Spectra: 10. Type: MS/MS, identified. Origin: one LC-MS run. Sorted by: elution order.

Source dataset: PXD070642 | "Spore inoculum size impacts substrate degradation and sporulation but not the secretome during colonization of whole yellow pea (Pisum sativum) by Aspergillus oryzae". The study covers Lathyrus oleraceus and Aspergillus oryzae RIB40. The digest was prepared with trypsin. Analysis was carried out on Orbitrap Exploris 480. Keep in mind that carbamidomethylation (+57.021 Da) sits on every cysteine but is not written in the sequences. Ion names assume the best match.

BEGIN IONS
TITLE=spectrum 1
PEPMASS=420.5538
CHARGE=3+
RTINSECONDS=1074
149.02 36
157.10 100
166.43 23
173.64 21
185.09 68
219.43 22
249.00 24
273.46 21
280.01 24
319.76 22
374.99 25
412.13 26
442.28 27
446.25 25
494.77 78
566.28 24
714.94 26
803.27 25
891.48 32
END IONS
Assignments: 442.28 y4; 891.48 y8; 446.25 y8++; 494.77 y9++; 185.09 b2; 157.10 a2
Peptide candidates:
  SPSPPTHNVAPR [0.90]
Elemental formula: C54H86N18O17 | Observed mass: 1258.640 Da | Residues whose order the peaks leave open: S1-P2, P5-N8, V9-R12

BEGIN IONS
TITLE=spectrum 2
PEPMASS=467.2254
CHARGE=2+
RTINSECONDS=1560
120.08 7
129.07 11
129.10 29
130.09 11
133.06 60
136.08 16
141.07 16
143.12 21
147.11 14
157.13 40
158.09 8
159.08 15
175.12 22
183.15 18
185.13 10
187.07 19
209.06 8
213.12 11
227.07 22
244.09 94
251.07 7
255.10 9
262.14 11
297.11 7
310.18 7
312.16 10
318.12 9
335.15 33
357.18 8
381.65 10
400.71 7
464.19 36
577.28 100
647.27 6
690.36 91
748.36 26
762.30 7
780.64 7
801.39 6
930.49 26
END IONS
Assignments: 175.12 y1; 335.15 y2; 464.19 y3; 577.28 y4; 690.36 y5; 244.09 b2; 357.18 b3; 158.09 y1-NH3; 801.39 y6-NH3; 400.71 y6-H2O++; 227.07 b2-NH3
Peptide candidates:
  DQIIECR [0.99]
Elemental formula: C37H64N12O14S | Observed mass: 932.436 Da | Residues whose order the peaks leave open: D1-Q2

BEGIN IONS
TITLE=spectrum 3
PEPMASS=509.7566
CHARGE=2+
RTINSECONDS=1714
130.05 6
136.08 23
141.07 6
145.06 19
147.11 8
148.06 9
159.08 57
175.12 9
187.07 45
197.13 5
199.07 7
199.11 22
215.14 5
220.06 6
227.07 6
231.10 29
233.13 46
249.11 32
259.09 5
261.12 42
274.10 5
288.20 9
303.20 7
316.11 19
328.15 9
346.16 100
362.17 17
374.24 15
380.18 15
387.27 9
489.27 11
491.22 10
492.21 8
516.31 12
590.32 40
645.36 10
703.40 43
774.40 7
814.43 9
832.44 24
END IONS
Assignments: 147.11 y1; 303.20 y3; 374.24 y4; 489.27 y5; 590.32 y6; 703.40 y7; 832.44 y8; 187.07 b2; 316.11 b3; 814.43 y8-H2O; 159.08 a2
Peptide candidates:
  DAELTDAGVK [0.99]
Elemental formula: C42H71N11O18 | Observed mass: 1017.499 Da | Residues whose order the peaks leave open: D1-A2, G8-V9

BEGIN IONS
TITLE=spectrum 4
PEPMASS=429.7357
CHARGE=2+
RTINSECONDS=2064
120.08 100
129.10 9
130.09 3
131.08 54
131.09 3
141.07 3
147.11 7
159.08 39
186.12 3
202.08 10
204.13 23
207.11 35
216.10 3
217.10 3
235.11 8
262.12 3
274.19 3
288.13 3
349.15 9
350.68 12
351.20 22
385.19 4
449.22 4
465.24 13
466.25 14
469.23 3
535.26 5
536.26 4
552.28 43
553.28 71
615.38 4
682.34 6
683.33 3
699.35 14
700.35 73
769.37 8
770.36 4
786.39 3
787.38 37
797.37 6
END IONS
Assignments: 274.19 y2; 615.38 y5; 216.10 a2
Peptide candidates:
  NEDLIVR [0.90]
Elemental formula: C36H63N11O13 | Observed mass: 857.457 Da | Residues whose order the peaks leave open: N1-E2, D3-I5, V6-R7
Probably co-isolated: ASFSNFGK [z=2] - 147.11 y1; 159.08 b2; 204.13 y2; 351.20 y3; 465.24 y4; 552.28 y5; 699.35 y6

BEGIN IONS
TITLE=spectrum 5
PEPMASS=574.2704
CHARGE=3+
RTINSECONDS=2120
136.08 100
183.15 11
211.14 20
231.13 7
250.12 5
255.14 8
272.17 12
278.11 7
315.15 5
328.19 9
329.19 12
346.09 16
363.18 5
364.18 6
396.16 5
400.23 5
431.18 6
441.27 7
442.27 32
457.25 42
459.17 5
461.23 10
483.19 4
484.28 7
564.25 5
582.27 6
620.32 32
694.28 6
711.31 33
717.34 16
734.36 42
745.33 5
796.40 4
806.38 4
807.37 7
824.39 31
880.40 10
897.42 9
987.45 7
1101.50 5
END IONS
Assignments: 272.17 y2; 400.23 y3; 457.25 y4; 620.32 y5; 734.36 y6; 897.42 y7; 396.16 b4; 483.19 b5; 582.27 b6; 711.31 b7; 824.39 b8; 987.45 b9; 1101.50 b10; 255.14 y2-NH3; 717.34 y6-NH3; 880.40 y7-NH3; 564.25 b6-H2O; 694.28 b7-NH3; 806.38 b8-H2O; 807.37 b8-NH3; 796.40 a8; 250.12 internal-YN-CO; 278.11 internal-YN; 136.08 imm Y
Peptide candidates:
  NSGHSVELYNYGQPR [0.99]
Elemental formula: C74H109N23O25 | Observed mass: 1719.789 Da | Residues whose order the peaks leave open: N1-H4, P14-R15

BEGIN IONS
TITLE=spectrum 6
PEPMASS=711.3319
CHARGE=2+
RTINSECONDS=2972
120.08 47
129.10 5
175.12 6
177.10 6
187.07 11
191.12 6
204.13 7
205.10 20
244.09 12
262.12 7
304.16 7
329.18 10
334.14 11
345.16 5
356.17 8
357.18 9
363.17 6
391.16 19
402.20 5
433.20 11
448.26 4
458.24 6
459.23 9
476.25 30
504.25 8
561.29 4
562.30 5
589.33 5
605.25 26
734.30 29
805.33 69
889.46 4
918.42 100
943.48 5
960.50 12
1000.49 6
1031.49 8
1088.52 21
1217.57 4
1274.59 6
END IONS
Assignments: 175.12 y1; 304.16 y2; 433.20 y3; 605.25 y5; 734.30 y6; 805.33 y7; 918.42 y8; 1031.49 y9; 1088.52 y10; 1217.57 y11; 1274.59 y12; 205.10 b2; 334.14 b3; 391.16 b4; 504.25 b5; 177.10 a2; 363.17 a4; 476.25 a5; 187.07 internal-GE; 244.09 internal-GEG; 357.18 internal-GEGI; 120.08 imm F
Peptide candidates:
  FGEGILAEGDEER [0.99]
Elemental formula: C60H92N16O24 | Observed mass: 1420.649 Da | Residues whose order the peaks leave open: G9-D10
Probably co-isolated: AFHVHQFGDNTNGCTSAGPHFNPFGK [z=4] - 204.13 y2; 356.17 b3; 448.26 y4; 562.30 y5; 943.48 y8

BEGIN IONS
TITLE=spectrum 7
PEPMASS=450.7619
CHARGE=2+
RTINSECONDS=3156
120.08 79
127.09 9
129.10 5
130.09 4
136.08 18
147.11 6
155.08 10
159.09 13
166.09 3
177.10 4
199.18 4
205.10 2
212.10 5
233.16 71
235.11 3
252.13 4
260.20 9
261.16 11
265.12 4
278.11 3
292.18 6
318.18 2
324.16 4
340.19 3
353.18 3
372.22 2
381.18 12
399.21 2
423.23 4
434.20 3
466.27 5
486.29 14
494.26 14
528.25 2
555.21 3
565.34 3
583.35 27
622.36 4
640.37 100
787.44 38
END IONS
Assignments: 147.11 y1; 260.20 y2; 486.29 y4; 583.35 y5; 292.18 y5++; 640.37 y6; 787.44 y7; 261.16 b2; 318.18 b3; 129.10 y1-H2O; 130.09 y1-NH3; 565.34 y5-H2O; 622.36 y6-H2O; 233.16 a2; 127.09 internal-GP-CO; 155.08 internal-GP; 177.10 internal-FG-CO; 205.10 internal-FG; 252.13 internal-GPP; 324.16 internal-PPE; 340.19 internal-PEL; 381.18 internal-GPPE; 120.08 imm F
Peptide candidates:
  LFGPPELK [0.99]
Elemental formula: C44H69N9O11 | Observed mass: 899.509 Da | Residues whose order the peaks leave open: P5-E6

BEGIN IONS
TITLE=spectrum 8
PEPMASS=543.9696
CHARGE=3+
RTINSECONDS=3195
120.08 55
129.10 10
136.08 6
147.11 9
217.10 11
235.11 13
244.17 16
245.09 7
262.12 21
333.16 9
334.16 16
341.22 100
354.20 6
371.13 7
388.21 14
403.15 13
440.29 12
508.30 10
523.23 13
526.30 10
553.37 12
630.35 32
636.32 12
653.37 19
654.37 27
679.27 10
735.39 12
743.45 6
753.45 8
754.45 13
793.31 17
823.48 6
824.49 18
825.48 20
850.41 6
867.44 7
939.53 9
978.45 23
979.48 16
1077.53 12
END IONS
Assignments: 147.11 y1; 244.17 y2; 341.22 y3; 440.29 y4; 553.37 y5; 523.23 b5; 262.12 b5++; 636.32 b6; 735.39 b7; 850.41 b8; 1077.53 b10; 129.10 y1-H2O
Peptide candidates:
  DGNVHIVDQVLVPPK [0.99]
Elemental formula: C73H120N20O22 | Observed mass: 1628.887 Da | Residues whose order the peaks leave open: D1-H5, Q9-V10

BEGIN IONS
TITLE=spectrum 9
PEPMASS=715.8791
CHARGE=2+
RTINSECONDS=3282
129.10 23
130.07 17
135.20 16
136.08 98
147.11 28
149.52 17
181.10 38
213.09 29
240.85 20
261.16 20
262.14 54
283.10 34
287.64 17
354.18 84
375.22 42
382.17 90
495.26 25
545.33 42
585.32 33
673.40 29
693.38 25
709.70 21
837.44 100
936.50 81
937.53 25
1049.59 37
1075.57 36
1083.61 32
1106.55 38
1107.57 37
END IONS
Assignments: 147.11 y1; 693.38 y7; 837.44 y9; 936.50 y10; 1049.59 y11; 283.10 b3; 382.17 b4; 495.26 b5; 129.10 y1-H2O; 354.18 a4
Peptide candidates:
  (pyro)-QGNVIVGSITTSSGK [0.90]
Elemental formula: C60H103N17O23 | Observed mass: 1429.744 Da | Residues whose order the peaks leave open: Q1-N3, G7-S8, I9-G14

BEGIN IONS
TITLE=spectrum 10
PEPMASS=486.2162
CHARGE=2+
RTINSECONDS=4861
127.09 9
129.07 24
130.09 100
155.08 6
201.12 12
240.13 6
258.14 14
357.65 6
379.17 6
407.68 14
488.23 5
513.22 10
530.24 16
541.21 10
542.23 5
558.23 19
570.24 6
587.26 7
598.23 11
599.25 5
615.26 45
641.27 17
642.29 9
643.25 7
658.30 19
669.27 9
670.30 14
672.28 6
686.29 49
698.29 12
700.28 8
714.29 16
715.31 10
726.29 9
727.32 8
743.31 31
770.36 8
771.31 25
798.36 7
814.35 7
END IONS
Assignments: 599.25 y4; 714.29 y5; 357.65 y5++; 771.31 y6; 201.12 b2; 258.14 b3; 240.13 b3-H2O
Peptide candidates:
  LSGDCYTR [0.90]
Elemental formula: C39H62N12O15S | Observed mass: 970.418 Da | Residues whose order the peaks leave open: L1-S2, C5-R8